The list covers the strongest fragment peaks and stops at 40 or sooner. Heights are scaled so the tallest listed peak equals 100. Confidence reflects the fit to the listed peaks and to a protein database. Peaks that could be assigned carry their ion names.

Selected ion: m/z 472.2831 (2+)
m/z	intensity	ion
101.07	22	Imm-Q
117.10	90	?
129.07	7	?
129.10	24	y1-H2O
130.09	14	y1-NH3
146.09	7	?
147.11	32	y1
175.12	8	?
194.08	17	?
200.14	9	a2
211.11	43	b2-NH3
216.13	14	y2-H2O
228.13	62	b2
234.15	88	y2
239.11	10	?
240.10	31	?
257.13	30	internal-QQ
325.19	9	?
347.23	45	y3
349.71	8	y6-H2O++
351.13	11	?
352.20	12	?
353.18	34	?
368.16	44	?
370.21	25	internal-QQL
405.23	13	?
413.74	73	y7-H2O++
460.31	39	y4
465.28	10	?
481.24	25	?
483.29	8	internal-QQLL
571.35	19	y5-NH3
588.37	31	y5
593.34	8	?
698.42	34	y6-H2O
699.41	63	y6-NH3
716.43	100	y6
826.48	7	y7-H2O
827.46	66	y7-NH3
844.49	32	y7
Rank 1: VQQQLLSK
Confidence in the match: 99%
PTMs: none; Chemical formula: C41H74N12O13; Mass error: +1.9 ppm; Intensity explained: 72%; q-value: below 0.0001; Species: Danio rerio; Neutral mass: 942.552 Da

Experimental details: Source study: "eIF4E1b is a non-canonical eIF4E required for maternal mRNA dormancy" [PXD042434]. Taxonomy: Danio rerio. Digestion protease: trypsin. Peptide fragmentation: HCD.